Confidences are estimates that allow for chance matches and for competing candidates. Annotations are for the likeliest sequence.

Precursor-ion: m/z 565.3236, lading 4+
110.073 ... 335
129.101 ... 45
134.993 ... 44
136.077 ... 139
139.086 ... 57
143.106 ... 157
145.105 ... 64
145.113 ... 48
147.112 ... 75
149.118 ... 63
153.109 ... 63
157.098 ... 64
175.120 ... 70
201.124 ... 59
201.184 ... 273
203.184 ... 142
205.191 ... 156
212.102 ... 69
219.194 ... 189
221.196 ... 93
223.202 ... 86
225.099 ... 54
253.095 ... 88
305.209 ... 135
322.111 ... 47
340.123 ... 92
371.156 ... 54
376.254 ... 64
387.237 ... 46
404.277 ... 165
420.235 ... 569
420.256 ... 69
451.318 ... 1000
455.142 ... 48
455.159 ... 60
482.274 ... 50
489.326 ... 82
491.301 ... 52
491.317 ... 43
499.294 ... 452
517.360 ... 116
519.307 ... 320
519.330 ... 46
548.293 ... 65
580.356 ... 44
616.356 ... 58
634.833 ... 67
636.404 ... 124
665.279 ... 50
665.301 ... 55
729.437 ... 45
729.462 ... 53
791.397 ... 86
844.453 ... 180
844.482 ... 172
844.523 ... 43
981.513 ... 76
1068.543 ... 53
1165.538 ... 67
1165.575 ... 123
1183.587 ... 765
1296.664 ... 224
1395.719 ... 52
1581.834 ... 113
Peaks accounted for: y1 +K[+304.2054] = 451.32; b1 +[+304.2054]-D = 420.24; b2 +V = 519.31; b3 +P = 616.36; b4 +I = 729.44; b5 +D = 844.48; b6 +H = 981.51; b7 +S = 1068.54; b8 +D = 1183.59; b9 +L = 1296.66; b10 +V = 1395.72; b12 +AD = 1581.83; b12^2 = 791.40; b8-18 = 1165.58; a2 = 491.32; internal-HS = 225.10; internal-DHS-18 = 322.11; internal-DHS = 340.12; imm H = 110.07; cleaved tag = 305.21
Peptide call: [+304.2054]-DVPIDHSDLVADLLK[+304.2054] (confident, 99%)
Elemental formula: C87[13C]14H168N24[15N]2O31 | Error: -5.6 ppm | Matched intensity: 52% | Source protein: TOG domain-containing protein (CLASP1, A0ABI7WNB6) | Protein's organism: Felis catus | Observed mass: 2257.265 Da

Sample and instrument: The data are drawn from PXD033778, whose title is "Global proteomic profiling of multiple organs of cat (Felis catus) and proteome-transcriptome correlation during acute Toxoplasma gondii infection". Organism: Felis catus. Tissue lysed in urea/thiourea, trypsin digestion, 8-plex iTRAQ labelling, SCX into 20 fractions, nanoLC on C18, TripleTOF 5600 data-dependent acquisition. Sample details: time: 7 days post-infection. The protein sample was treated with trypsin for digestion. Instrument | TripleTOF 5600.